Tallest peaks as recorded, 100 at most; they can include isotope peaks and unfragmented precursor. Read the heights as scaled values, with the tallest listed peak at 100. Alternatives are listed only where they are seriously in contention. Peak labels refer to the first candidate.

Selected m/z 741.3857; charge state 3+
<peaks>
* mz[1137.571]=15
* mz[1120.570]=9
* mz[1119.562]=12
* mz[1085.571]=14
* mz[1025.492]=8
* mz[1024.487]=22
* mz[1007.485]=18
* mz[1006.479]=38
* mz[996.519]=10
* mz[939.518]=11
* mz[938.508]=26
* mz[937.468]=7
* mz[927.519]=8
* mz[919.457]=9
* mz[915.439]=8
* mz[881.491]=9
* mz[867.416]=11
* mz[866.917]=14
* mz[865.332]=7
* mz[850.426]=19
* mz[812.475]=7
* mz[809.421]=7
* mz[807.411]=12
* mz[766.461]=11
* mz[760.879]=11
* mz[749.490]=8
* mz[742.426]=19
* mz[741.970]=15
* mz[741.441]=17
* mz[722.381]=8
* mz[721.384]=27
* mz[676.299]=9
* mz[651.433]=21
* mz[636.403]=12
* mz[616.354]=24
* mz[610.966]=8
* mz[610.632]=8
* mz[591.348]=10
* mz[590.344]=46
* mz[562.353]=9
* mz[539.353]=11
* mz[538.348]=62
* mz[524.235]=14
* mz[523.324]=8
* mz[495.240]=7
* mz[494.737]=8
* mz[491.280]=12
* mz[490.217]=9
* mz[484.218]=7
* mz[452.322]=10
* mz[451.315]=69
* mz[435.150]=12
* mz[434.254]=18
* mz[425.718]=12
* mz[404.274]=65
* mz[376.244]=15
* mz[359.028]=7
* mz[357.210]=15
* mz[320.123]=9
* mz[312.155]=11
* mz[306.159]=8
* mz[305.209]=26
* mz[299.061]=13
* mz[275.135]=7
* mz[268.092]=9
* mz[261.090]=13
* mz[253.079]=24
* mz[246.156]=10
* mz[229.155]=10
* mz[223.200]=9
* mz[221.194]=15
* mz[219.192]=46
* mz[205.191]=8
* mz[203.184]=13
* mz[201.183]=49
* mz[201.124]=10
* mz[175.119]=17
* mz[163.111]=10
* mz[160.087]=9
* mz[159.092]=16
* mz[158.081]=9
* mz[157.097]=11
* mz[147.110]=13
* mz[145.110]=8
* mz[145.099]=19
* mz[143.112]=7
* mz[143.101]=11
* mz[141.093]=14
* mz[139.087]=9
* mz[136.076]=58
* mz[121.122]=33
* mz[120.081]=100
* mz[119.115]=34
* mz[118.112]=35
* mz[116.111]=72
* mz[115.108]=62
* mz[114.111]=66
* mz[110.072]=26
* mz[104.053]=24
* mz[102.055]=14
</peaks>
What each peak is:
  451.32 y_1
  538.35 y_2
  651.43 y_3
  766.46 y_4
  881.49 y_5
  938.51 y_6
  1085.57 y_7
  434.25 b_1
  491.28 b_2
  590.34 b_3
  721.38 b_4
  850.43 b_5
  937.47 b_6
  1024.49 b_7
  1137.57 b_8
  919.46 b_6-H2O
  1006.48 b_7-H2O
  1119.56 b_8-H2O
  562.35 a_3
  320.12 internal FGD
  435.15 internal FGDD
  102.06 immonium E
  104.05 immonium M
  114.11 reporter ion
  115.11 reporter ion
  116.11 reporter ion
  118.11 reporter ion
  119.12 reporter ion
  121.12 reporter ion
  452.32 y_1 isotope
  539.35 y_2 isotope
  591.35 b_3 isotope
  722.38 b_4 isotope
  939.52 y_6 isotope
  1007.49 b_7-H2O isotope
  1025.49 b_7 isotope
  1120.57 b_8-H2O isotope
First choice: [iTRAQ8plex]-EGVMESSLFGDDLSK[iTRAQ8plex]
Reliability: 99%
Other contenders: none
Chemical formula: C82[13C]14H156N22[15N]2O33S
Calculated mass: 2221.1398 Da
Cleavages seen: 14 of 14
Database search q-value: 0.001
Source protein: glutamate synthase (NADH) (C7M84_023714, A0A423U330)
Position in protein: 97-111
Observed mass: 2221.135 Da

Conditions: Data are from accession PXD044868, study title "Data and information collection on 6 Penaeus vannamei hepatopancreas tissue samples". The analysed material came from Penaeus vannamei. Sample details: material: hepatopancreas; treatment: white spot syndrome virus infection; time: 12 h post infection. Proteolytic enzyme: trypsin. Spectra from Q Exactive HF.